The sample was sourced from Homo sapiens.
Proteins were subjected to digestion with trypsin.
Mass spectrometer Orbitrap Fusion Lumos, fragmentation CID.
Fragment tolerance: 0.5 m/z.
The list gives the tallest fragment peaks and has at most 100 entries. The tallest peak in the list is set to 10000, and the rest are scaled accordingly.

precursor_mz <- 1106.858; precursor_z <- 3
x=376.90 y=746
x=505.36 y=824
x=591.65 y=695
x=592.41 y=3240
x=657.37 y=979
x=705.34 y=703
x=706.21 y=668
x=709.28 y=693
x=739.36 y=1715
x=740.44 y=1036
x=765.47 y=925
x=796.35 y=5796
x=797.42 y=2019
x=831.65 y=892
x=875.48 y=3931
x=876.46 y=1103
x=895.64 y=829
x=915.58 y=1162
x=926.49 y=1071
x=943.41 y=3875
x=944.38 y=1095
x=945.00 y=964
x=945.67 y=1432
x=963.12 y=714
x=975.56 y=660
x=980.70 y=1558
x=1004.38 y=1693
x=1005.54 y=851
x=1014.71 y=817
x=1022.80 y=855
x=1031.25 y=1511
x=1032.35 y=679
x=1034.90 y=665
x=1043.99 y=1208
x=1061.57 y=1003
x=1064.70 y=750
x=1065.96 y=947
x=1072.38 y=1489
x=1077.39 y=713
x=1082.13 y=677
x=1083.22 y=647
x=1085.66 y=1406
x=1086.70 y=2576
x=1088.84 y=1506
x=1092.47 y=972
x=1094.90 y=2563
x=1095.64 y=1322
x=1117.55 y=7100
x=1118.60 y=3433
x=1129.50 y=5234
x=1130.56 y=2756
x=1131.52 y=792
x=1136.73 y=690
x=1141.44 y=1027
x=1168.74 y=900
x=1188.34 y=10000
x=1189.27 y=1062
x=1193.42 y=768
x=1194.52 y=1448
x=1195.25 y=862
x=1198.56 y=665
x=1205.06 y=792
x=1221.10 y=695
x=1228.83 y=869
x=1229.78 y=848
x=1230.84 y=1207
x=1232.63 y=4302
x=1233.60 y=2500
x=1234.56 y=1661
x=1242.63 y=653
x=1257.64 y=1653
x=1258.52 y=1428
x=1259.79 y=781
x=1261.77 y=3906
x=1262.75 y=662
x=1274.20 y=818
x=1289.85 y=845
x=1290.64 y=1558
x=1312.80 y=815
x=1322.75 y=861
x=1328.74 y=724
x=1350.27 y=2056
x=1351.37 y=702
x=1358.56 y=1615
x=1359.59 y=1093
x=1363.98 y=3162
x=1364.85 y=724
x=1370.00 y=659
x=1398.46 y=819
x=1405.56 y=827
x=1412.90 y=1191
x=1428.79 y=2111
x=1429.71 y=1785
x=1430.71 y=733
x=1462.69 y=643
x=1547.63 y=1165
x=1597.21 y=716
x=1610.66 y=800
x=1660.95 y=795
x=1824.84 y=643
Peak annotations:
505.36 y4
592.41 y5
739.36 y6
796.35 y7
943.41 y8
1129.50 y9
1257.64 y10
1358.56 y11
1429.71 y12
705.34 b4
875.48 b6
1004.38 b7
1117.55 b8
1232.63 b9
1547.63 b12
1660.95 b13
895.64 b14++
945.00 b15++
980.70 b16++
1031.25 b17++
1094.90 b18++
1188.34 b19++
1261.77 b20++
1363.98 b22++
740.44 y6 iso1
797.42 y7 iso1
876.46 b6 iso1
944.38 y8 iso1
1005.54 b7 iso1
1118.60 b8 iso1
1130.56 y9 iso1
1233.60 b9 iso1
1258.52 y10 iso1
1359.59 y11 iso1
1430.71 y12 iso1
Possible identities:
1) [+229.1629]-SC[+57.0215]IDAVEIDPSMLEVATQWFGFSQSDR with an M+1 precursor | 80%
2) [+229.1629]-SC[+57.0215]IDAVEIDPSMLEVATQ[+0.9840]WFGFSQSDR | 5%
Either deamidation, or the instrument picked a heavier isotope.
Source protein: eEF1A lysine and N-terminal methyltransferase (METTL13, Q8N6R0); Protein positions: 518-544; Taxon: Homo sapiens